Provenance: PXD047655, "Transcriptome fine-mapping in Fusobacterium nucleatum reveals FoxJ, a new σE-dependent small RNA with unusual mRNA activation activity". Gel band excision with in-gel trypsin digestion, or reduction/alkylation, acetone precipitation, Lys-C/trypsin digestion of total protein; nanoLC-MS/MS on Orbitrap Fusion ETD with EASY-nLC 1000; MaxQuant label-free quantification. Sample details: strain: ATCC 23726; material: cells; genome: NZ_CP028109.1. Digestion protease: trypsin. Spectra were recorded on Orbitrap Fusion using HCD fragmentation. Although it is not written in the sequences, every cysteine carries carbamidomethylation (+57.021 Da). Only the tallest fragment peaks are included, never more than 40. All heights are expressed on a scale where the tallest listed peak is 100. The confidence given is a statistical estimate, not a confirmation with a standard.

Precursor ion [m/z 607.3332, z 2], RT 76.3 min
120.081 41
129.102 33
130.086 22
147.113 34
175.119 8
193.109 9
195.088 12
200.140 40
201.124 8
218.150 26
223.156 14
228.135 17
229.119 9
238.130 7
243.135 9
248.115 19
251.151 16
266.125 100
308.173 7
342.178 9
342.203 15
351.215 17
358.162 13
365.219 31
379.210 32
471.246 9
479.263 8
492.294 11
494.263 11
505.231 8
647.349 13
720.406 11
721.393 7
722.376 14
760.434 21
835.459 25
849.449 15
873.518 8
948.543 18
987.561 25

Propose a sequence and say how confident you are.
AGHLIDIEFAK
How sure: 0.99

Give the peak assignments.
m/z 266.125: b3
m/z 120.081: imm F
m/z 200.140: y2-H2O
m/z 147.113: y1
m/z 129.102: y1-H2O
m/z 379.210: b4
m/z 365.219: y3
m/z 218.150: y2
m/z 835.459: y7
m/z 130.086: y1-NH3
m/z 248.115: b3-H2O
m/z 948.543: y8
m/z 351.215: a4
m/z 251.151: internal-HL
m/z 849.449: b8
m/z 342.203: internal-LID
m/z 223.156: internal-HL-CO
m/z 722.376: y6
m/z 358.162: internal-DIE
m/z 195.088: internal-GH
m/z 492.294: b5
m/z 494.263: y4
m/z 720.406: b7
m/z 243.135: internal-IE
m/z 229.119: internal-ID
m/z 471.246: internal-IDIE
m/z 201.124: y2-NH3
m/z 479.263: internal-HLID
m/z 505.231: internal-DIEF
m/z 308.173: internal-GHL
m/z 238.130: a3

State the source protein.
UDP-3-O-acyl-N-acetylglucosamine deacetylase (lpxC, D5RAK2), residues 267 to 277.

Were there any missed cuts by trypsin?
Zero.

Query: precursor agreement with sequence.
Theoretical m/z = 607.3324, thus error = +1.3 ppm.

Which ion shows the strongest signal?
Ion b3 is the peak at m/z 266.125: the first 3 residues (AGH), charge 1+.